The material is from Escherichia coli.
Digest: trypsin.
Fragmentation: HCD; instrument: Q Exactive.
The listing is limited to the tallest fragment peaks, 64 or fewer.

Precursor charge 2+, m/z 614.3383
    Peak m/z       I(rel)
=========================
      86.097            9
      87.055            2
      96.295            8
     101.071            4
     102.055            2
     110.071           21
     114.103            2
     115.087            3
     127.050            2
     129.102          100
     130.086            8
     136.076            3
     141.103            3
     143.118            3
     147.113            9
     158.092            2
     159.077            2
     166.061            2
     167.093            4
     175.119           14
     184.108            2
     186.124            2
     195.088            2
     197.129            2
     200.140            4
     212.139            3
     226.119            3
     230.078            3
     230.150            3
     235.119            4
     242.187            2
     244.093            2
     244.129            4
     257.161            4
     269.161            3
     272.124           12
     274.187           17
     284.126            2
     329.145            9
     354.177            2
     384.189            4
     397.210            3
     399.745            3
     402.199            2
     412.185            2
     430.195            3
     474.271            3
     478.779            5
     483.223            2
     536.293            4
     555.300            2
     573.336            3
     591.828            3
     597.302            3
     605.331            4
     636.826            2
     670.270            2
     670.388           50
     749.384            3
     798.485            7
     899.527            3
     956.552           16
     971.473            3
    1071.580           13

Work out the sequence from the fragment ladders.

Taking the precursor at m/z 614.3383 with its charge of 2+, we get a neutral mass of 1226.662 Da.

The y series goes from the C-terminus, and its starting value is water plus a proton (19.018):
y1 175.119: +156.101 = R
y2 274.187: +99.068 = V
y4 474.271: +200.084 = a gap that could be A + E
y5 573.336: +99.065 = V
y6 670.388: +97.052 = P
y7 798.485: +128.097 = K
y8 899.527: +101.042 = T
y9 956.552: +57.025 = G
y10 1071.580: +115.028 = D
What remains between the final y ion and the whole peptide (MH+)? 156.09 = V with the terminal +57.02

In the b series, reading runs from the N-terminus and begins at a proton (1.007):
b2 272.124: +271.117 = a gap that could be D + R
b3 329.145: +57.021 = G
b4 430.195: +101.050 = T

From these steps alone: (cam)-VDGTKPV{200.084}VR.

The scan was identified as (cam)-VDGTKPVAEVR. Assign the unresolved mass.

AE weighs 200.080, for the gap of 200.084.
Its calculated mass is 1226.662 Da, and the precursor gives 1226.662.

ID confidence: 85%
Assigned peaks: 175.119 (y1); 274.187 (y2); 474.271 (y4); 573.336 (y5); 670.388 (y6); 798.485 (y7); 399.745 (y7 2+); 899.527 (y8); 956.552 (y9); 478.779 (y9 2+); 1071.580 (y10); 536.293 (y10 2+); 272.124 (b2); 329.145 (b3); 430.195 (b4); 158.092 (y1-NH3); 257.161 (y2-NH3); 412.185 (b4-H2O); 129.102 (a1); 244.129 (a2); 402.199 (a4); 605.331 (prec-H2O 2+); 159.077 (int(GT)); 197.129 (int(PV)); 212.139 (int(TK-H2O)); 230.150 (int(TK)); 397.210 (int(PVAE)); 102.055 (imm(E))